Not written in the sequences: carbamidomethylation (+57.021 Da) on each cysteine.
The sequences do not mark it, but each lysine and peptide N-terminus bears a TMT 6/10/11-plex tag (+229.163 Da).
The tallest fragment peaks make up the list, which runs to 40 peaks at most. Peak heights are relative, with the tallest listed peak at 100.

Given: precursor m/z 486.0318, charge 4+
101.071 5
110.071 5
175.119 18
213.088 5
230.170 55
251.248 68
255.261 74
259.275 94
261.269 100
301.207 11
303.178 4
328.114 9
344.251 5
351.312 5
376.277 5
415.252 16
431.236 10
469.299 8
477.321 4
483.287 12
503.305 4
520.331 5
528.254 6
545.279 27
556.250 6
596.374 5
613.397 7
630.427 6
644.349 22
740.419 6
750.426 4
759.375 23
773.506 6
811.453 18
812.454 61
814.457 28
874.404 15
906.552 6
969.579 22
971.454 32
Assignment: RGGLKPDDVNQQR [0.99]
Elemental formula: C76[13C]8H143N25[15N]2O25; Theoretical neutral mass: 1940.0958 Da; Explained intensity: 33%; Bonds covered: 9 of 12; From protein: Staphylococcal nuclease domain-containing protein 1 (MGAL_10B092222A, A0A8B6CGD1); Organism: Mytilus galloprovincialis; Precursor neutral mass: 1940.098 Da
Matched peaks: 175.119 [y(1)], 303.178 [y(2)], 431.236 [y(3)], 545.279 [y(4)], 644.349 [y(5)], 759.375 [y(6)], 874.404 [y(7)], 971.454 [y(8)], 613.397 [b(4)], 528.254 [y(4)-NH3], 483.287 [b(3)-NH3], 596.374 [b(4)-NH3], 477.321 [b(5)-NH3^2+], 811.453 [b(11)-NH3^2+], 328.114 [int PDD], 101.071 [imm(Q)], 230.170 [intact tag]

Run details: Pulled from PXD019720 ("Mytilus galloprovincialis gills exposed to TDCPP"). Origin (species): Mytilus galloprovincialis. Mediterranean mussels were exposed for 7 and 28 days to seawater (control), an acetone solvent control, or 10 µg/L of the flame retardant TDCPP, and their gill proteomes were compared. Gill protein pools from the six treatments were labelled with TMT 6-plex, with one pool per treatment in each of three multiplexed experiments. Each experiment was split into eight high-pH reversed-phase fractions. Sample conditions: run type: fraction series; material: gills; mixed conditions: control, solvent control (acetone) and TDCPP 10 µg/L at 7 and 28 days; extract: high pH reversed-phase peptide fraction; fraction: fraction 5. Peptides were generated by digestion with trypsin. The data come from LTQ Orbitrap Elite.